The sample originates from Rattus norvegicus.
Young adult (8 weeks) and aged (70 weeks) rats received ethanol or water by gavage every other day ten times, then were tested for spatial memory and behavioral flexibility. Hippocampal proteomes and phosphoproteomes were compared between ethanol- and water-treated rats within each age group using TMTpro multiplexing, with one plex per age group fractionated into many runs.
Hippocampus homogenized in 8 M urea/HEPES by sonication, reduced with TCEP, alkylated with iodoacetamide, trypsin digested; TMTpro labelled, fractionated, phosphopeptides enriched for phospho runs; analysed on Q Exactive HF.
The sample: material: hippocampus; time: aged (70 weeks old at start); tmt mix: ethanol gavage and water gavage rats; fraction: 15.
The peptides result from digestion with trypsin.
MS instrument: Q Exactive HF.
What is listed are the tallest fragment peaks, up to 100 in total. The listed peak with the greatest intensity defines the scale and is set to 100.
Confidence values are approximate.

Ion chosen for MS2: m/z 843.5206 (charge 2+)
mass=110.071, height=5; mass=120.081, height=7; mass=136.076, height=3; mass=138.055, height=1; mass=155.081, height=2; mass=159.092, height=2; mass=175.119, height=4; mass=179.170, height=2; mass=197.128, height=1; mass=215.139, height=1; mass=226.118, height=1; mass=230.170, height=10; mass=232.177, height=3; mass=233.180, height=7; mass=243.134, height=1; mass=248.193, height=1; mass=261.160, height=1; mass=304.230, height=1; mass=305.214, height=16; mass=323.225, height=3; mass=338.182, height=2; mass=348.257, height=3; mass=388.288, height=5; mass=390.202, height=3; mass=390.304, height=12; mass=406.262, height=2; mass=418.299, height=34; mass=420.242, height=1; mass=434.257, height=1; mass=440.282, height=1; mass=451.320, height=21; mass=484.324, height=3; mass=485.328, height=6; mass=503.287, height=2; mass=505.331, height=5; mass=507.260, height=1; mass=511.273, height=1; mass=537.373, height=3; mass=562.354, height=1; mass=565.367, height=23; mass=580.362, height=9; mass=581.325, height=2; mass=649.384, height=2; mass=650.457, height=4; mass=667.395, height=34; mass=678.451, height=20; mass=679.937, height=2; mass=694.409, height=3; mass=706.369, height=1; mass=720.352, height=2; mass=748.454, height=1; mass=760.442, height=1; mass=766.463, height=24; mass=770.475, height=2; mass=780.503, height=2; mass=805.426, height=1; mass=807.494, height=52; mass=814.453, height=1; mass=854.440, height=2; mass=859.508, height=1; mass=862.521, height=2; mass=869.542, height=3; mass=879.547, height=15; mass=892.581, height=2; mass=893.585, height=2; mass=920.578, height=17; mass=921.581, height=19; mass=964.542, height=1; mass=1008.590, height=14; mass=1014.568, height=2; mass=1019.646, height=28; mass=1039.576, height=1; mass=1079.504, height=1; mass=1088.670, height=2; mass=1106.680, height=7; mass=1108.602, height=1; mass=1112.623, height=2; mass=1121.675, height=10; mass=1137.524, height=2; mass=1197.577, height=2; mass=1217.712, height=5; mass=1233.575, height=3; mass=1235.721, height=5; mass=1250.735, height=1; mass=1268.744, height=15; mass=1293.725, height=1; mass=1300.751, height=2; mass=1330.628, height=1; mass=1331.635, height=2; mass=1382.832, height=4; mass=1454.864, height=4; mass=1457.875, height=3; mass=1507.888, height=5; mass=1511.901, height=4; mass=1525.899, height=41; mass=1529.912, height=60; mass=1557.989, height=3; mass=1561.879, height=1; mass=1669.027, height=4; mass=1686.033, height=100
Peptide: [+304.2071]-LFLEIVSEK[+304.2071], probability 99%
PTMs: a TMTpro tag on the N-terminus and a TMTpro tag on K9
Calculated monoisotopic mass: 1685.0261 Da
Precursor error: +0.4 ppm
Matched intensity: 67%
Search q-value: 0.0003
Species: Rattus norvegicus
Measured neutral mass: 1685.027 Da
Order not shown by the fragments: none
Identified fragments: 120.081: Imm-F, 215.139: int(LE-CO), 243.134: int(LE), 261.160: int(FL), 305.214: intact tag, 390.202: int(FLE), 390.304: a1, 418.299: b1, 440.282: y5(2+), 451.320: y1, 503.287: int(FLEI), 537.373: a2, 562.354: y2-H2O, 565.367: b2, 580.362: y2, 649.384: y3-H2O, 650.457: a3, 667.395: y3, 678.451: b3, 748.454: y4-H2O, 766.463: y4, 807.494: b4, 862.521: y5-NH3, 879.547: y5, 892.581: a5, 893.585: a5 13C, 920.578: b5, 921.581: b5 13C, 1008.590: y6, 1019.646: b6, 1088.670: b7-H2O, 1106.680: b7, 1121.675: y7, 1217.712: b8-H2O, 1235.721: b8, 1250.735: y8-H2O, 1268.744: y8, 1686.033: p
Probably mixed in: [+304.2071]-EFLC[+57.0215]LDDPPGPFDSLEESR, 3+, precursor 843.07. Ions: 175.119: y1, 581.325: b2, 694.409: b3, 720.352: y6, 854.440: b4, 1079.504: y9, 1197.577: b7, 1233.575: y11, 1330.628: y12